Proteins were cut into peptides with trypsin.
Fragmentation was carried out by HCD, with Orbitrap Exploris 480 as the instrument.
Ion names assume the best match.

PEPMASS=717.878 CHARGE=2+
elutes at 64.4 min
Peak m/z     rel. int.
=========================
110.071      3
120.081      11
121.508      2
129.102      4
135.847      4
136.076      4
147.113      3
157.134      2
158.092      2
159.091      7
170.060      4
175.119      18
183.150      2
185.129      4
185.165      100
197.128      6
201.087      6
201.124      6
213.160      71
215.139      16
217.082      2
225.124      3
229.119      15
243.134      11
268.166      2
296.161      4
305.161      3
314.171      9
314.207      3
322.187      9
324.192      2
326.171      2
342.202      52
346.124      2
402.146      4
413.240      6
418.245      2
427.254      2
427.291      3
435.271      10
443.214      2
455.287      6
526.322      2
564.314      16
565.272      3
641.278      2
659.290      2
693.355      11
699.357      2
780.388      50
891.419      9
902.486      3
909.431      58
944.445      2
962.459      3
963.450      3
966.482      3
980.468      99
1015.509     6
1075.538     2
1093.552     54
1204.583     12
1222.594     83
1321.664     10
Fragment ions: 175.119 (y1 +R) | 322.187 (y2 +F) | 435.271 (y3 +L) | 564.314 (y4 +E) | 693.355 (y5 +E) | 780.388 (y6 +S) | 909.431 (y7 +E) | 980.468 (y8 +A) | 1093.552 (y9 +L) | 1222.594 (y10 +E) | 1321.664 (y11 +V) | 213.160 (b2 +IV) | 342.202 (b3 +E) | 455.287 (b4 +L) | 526.322 (b5 +A) | 158.092 (y1-NH3) | 305.161 (y2-NH3) | 418.245 (y3-NH3) | 891.419 (y7-H2O) | 962.459 (y8-H2O) | 963.450 (y8-NH3) | 1075.538 (y9-H2O) | 1204.583 (y10-H2O) | 324.192 (b3-H2O) | 185.165 (a2) | 314.207 (a3) | 427.291 (a4) | 157.134 (internal-LA-CO) | 185.129 (internal-LA) | 201.087 (internal-AE) | 201.124 (internal-VE-CO) | 215.139 (internal-EL-CO) | 217.082 (internal-ES) | 225.124 (internal-EL-H2O) | 229.119 (internal-VE) | 243.134 (internal-EL) | 296.161 (internal-ELA-H2O) | 314.171 (internal-ELA) | 346.124 (internal-ESE) | 413.240 (internal-VELA) | 443.214 (internal-ELAE) | 120.081 (imm(F))
Assignment: IVELAESEELFR
Confidence in the match: 0.99
PTMs: none | Elemental formula: C64H103N15O22 | Calculated mass: 1433.7402 Da | Cleavages seen: 11 of 11 | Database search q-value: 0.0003 | Residues the ladder does not order: none